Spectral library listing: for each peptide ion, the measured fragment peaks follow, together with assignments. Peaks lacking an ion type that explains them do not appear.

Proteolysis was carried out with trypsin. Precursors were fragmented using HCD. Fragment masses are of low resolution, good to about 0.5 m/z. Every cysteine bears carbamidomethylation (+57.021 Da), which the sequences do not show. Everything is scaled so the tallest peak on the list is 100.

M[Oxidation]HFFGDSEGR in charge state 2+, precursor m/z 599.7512
110.22 19 imm H
175.10 15 y1
214.13 15 y2-H2O
285.18 68 b2
343.24 17 y3-H2O
432.04 37 b3
448.28 23 y4
591.67 20 prec-NH3 2+
620.39 34 y6
767.52 52 y7
768.47 20 y7 isotope
914.59 100 y8
915.57 41 y8 isotope
P(correct): 0.99